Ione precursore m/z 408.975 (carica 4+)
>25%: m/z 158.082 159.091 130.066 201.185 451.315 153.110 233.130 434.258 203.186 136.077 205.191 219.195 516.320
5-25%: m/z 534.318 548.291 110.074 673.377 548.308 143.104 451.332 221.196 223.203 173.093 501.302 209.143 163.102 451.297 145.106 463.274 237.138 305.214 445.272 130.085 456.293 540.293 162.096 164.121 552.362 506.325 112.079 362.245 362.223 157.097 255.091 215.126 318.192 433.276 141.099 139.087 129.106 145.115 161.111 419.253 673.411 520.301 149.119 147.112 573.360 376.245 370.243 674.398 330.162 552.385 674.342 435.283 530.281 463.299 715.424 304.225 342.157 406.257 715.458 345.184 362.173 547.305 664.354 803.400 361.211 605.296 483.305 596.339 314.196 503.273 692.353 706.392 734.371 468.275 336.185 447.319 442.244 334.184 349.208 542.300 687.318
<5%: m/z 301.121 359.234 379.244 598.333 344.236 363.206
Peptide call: (itraq8)-ENWSPYTK(itraq8), 99%
Modified residues: an iTRAQ 8-plex tag on the N-terminus and an iTRAQ 8-plex tag on K8
Theoretical neutral mass: 1631.8769 Da
Share of listed intensity explained: 16%
Precursor neutral mass: 1631.871 Da
Residues the ladder does not order: E1-N2, S4-P5
Matched peaks: {"159.09": "imm(W)", "451.32": "y1", "136.08": "imm(Y)", "548.29": "b2", "552.36": "y2", "520.30": "a2", "530.28": "b2-H2O", "715.42": "y3", "406.26": "a1", "803.40": "b4-H2O", "734.37": "b3", "349.21": "y3-H2O++"}

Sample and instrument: The sample was sourced from Felis catus. Digestion of the proteins employed trypsin. The instrument in this experiment was TripleTOF 5600.